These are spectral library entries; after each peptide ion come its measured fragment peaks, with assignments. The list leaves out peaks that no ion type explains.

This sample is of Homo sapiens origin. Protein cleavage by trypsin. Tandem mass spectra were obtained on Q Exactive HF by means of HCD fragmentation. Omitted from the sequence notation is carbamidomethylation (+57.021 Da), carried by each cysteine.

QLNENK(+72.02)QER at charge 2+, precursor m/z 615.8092
214.156	42	a2
224.139	23	b2-H2O
225.124	22	b2-NH3
242.151	18	b2
304.162	37	y2
338.183	31	b3-H2O
339.169	20	b3-NH3
432.221	38	y3
606.797	100	p-H2O++
632.339	37	y4
746.385	65	y5
875.420	29	y6
989.461	92	y7
ID confidence: very likely

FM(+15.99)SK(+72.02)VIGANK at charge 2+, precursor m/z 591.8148
231.114	27	b2-CH4SO
242.153	5	internal-IGA
244.129	17	y2-NH3
261.156	41	y2
270.144	7	internal-SK(+72.02)-H2O
288.156	28	internal-SK(+72.02)
295.111	38	b2
318.143	5	b3-CH4SO
332.192	12	y3
364.134	5	b3-H2O
372.190	5	y4-NH3
382.144	7	b3
387.226	34	internal-SK(+72.02)V
389.215	100	y4
435.190	7	internal-M(+15.99)SK(+72.02)
435.756	7	y8-H2O++
486.281	6	y9-CH4SO++
502.300	75	y5
509.271	8	y9-H2O++
518.276	6	y9++
534.258	7	internal-M(+15.99)SK(+72.02)V
559.814	19	p-CH4SO++
564.247	6	b4-H2O
582.259	7	b4
601.368	59	y6
681.330	7	b5
801.480	23	y7
870.501	9	y8-H2O
888.517	99	y8
ID confidence: very likely